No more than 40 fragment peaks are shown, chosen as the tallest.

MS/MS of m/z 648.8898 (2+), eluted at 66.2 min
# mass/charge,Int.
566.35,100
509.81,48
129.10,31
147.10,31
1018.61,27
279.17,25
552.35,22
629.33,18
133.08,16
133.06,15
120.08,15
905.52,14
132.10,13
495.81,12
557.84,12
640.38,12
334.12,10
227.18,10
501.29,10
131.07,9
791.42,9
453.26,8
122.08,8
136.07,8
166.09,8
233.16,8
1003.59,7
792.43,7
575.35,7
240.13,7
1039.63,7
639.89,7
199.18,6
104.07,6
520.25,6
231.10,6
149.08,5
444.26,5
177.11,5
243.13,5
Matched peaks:
  120.08 imm F
  136.07 imm Y
  166.09 y1+
  199.18 internal LI-CO
  227.18 internal LI
  240.13 b2-H2O+
  279.17 y2+
  444.26 b7-H2O++
  453.26 b7++
  501.29 b8-NH3++
  509.81 b8++
  557.84 b9-NH3++
  566.35 b9++
  640.38 p-NH3++
  792.43 b6+
  905.52 b7+
  1018.61 b8+
  1039.63 y8+
Match: KEYRSKLILF
Assignment confidence: 99%
PTMs: none
Formula: C62H101N15O15
Calculated mass: 1295.7602 Da
Share of listed intensity explained: 56%
Backbone bonds with an ion: 5 of 9
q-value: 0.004
Source protein: Large ribosomal subunit protein eL13 (RPL13, P26373)
Residues: 118-127
Neutral mass: 1295.765 Da

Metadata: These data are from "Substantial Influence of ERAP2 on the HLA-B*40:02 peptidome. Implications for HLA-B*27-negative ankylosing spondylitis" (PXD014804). The biological material was derived from Homo sapiens. Sample conditions: strain: HMy2.C1R transfected with HLA-B*40:02; material: B lymphoblastoid cells; extract: HLA class I-bound peptides (W6/32 immunoaffinity, acid elution). Take into account that no protease digestion was applied to these peptides. MS2 spectra: HCD, acquired on Q Exactive.